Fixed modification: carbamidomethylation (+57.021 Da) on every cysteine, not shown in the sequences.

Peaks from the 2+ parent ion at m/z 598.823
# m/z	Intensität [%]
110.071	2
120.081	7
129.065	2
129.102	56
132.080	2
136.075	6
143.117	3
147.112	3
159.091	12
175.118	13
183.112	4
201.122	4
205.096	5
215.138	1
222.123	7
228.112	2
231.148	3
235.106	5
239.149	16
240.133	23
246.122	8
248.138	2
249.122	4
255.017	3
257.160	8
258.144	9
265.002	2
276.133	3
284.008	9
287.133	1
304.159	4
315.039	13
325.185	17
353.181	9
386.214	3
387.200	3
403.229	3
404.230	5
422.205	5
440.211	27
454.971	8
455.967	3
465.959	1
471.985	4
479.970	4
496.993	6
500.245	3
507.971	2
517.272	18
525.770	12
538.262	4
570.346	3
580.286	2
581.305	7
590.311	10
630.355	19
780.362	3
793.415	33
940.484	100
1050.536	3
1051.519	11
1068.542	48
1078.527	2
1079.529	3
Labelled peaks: imm F = 120.081; imm Y = 136.075; y1 = 175.118; b2-H2O = 239.149; b2-NH3 = 240.133; int(QF-CO) = 248.138; b2 = 257.160; int(QF) = 276.133; y2-NH3 = 287.133; y2 = 304.159; b3-H2O = 386.214; b3-NH3 = 387.200; y3 = 403.229; b3 = 404.230; y4-NH3 = 500.245; y4 = 517.272; y8-H2O(2+) = 525.770; int(FYIN) = 538.262; p-NH3(2+) = 590.311; y5 = 630.355; y6 = 793.415; y7 = 940.484; y8-H2O = 1050.536; y8-NH3 = 1051.519; y8 = 1068.542
ID: KQFYINVER (confidence 99%)
Mods: none
Theoretical neutral mass: 1195.6350 Da
Organism: Homo sapiens
Order taken from the database: none

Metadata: The sample material stems from Homo sapiens. The spectra were recorded with HCD fragmentation.